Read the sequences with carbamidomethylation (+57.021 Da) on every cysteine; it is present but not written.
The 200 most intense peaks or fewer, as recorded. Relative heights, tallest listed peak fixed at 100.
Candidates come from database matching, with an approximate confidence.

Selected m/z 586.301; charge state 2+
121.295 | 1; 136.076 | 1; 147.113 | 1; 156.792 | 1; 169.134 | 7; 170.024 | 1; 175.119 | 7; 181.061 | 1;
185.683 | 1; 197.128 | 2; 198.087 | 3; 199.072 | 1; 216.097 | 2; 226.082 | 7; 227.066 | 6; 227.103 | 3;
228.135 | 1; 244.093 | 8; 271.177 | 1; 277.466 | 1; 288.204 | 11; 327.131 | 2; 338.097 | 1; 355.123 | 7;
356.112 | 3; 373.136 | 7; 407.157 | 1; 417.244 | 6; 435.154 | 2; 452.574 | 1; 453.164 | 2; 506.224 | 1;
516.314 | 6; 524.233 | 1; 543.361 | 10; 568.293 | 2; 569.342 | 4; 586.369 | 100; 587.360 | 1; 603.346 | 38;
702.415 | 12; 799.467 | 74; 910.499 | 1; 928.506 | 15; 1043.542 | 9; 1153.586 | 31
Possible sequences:
* QDEPVSVEIR (0.99)
Share of listed intensity explained: 58%
Bond coverage: 9 of 9
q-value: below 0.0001
Observed mass: 1170.587 Da
Order not fixed by the main ion series: none
Ion assignments:
- 799.467: y7
- 603.346: y5
- 928.506: y8
- 702.415: y6
- 288.204: y2
- 1043.542: y9
- 244.093: b2
- 355.123: b3-H2O
- 169.134: int PV-CO
- 175.119: y1
- 226.082: b2-H2O
- 373.136: b3
- 516.314: y4
- 417.244: y3
- 227.066: b2-NH3
- 356.112: b3-NH3
- 227.103: int EP
- 197.128: int PV
- 216.097: a2
- 453.164: b4-NH3
- 910.499: y8-H2O
- 271.177: y2-NH3

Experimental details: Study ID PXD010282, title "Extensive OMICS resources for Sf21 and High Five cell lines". The study's record names Spodoptera frugiperda and Trichoplusia ni. Sample conditions: strain: High Five; material: cells; extract: tryptic peptides, high pH reversed-phase prefractionated; method: MaxQuant Andromeda peak list, HCD FTMS. Digestion was done with trypsin. Peaks come from MaxQuant's processed lists, in which most multiply charged fragments are given as 1+.